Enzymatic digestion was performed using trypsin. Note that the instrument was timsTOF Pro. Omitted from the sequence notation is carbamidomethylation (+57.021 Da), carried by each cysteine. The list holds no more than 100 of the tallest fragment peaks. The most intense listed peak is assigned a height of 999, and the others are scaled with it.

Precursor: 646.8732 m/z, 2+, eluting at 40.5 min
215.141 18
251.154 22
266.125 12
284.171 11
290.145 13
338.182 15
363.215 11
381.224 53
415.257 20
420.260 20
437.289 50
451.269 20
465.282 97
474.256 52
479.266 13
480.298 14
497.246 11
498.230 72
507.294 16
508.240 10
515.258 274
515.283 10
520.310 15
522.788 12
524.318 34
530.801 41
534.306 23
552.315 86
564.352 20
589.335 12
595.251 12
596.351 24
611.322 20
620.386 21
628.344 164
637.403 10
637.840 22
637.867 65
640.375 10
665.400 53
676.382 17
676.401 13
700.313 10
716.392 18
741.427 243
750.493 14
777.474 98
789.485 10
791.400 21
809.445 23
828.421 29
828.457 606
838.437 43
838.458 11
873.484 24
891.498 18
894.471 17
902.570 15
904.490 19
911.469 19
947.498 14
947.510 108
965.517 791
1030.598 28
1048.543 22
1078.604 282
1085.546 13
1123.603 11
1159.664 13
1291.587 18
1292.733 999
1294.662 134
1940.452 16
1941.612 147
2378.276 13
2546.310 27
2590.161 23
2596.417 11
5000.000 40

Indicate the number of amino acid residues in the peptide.
Length: 11 residues.

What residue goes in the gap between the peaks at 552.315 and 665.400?
Gap 113.085: leucine or isoleucine (L/I), residue mass 113.084.

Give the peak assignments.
{"290.145": "y2 +DR", "515.258": "y4 +PQ", "628.344": "y5 +L", "741.427": "y6 +L", "828.457": "y7 +S", "965.517": "y8 +H", "1078.604": "y9 +I", "596.351": "y10²⁺ +I", "215.141": "b2 +TI", "465.282": "b4 +IH", "552.315": "b5 +S", "665.400": "b6 +L", "497.246": "y4-H2O", "498.230": "y4-NH3", "611.322": "y5-NH3", "947.510": "y8-H2O", "474.256": "y8-H2O²⁺", "530.801": "y9-H2O²⁺", "534.306": "b5-H2O", "437.289": "a4", "524.318": "a5", "637.403": "a6", "637.867": "p-H2O²⁺", "1292.733": "p", "338.182": "int IHS", "451.269": "int IIHS"}

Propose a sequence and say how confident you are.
{"TIIHSLLPQDR": "99%"}